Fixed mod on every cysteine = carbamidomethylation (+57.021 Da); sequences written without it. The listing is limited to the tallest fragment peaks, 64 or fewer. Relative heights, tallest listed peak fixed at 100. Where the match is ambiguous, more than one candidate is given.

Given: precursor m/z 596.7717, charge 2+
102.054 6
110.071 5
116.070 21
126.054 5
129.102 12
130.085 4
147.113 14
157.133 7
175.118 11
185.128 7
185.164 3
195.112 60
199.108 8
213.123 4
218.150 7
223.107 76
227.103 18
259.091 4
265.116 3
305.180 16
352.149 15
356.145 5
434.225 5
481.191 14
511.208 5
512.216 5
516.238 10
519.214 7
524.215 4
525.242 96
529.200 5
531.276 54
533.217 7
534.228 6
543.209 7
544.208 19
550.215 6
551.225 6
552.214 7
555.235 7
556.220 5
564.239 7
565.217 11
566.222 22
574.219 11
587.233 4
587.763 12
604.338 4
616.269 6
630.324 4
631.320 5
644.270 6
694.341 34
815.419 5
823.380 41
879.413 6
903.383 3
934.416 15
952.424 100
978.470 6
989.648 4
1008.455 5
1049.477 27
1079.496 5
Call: [+42.0106]-TPEEYPESAK [0.99]
Modifications: acetylation on the N-terminus
Formula: C52H77N11O21
Calculated mass: 1191.5295 Da
Error: -0.6 ppm
Cleavages seen: 9 of 9
Taxon: Homo sapiens
Measured neutral mass: 1191.529 Da
Order not fixed by the main ion series: none
Peak identities: y8+ = 952.424, y9++ = 525.242, b2-H2O+ = 223.107, y5+ = 531.276, y7+ = 823.380, y6+ = 694.341, y9+ = 1049.477, a1+ = 116.070, int PE = 227.103, y3+ = 305.180, y8-H2O+ = 934.416, b3-H2O+ = 352.149, y1+ = 147.113, b4-H2O+ = 481.191, p-H2O++ = 587.763, y1-H2O+ = 129.102, y9-H2O++ = 516.238, int PE-CO = 199.108, y2+ = 218.150, Imm-E = 102.054, int PEE = 356.145, y4+ = 434.225, a2+ = 213.123, y1-NH3+ = 130.085, int EE = 259.091

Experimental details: Organism(s): Homo sapiens. The digesting enzyme was trypsin. The technique used to fragment the peptides was HCD.